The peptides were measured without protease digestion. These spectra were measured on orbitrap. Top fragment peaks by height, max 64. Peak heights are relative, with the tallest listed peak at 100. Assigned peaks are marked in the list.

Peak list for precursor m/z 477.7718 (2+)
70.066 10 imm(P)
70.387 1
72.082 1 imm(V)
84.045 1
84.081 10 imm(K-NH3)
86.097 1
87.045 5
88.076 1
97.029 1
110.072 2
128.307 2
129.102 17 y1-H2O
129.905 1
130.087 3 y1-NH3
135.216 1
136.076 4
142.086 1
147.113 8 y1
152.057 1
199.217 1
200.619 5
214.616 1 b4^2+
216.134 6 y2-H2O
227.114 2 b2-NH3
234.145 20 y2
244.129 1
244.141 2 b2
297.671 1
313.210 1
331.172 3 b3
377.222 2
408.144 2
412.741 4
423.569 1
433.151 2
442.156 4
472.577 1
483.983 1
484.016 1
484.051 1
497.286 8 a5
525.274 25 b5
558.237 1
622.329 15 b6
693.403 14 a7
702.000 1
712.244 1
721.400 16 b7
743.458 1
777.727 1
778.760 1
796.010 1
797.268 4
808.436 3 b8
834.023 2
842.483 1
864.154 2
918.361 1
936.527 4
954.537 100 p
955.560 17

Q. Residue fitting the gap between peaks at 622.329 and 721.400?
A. Here the gap is 99.071, a match for valine (V) with its residue mass of 99.068.

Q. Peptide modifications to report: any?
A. No, none.

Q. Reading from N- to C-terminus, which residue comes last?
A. Lysine, symbol K.

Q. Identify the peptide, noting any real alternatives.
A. {"SRSPPPVSK": "99%"}

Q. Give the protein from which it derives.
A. Serine/arginine-rich splicing factor 2 (SRSF2, Q01130), residues 189 to 197.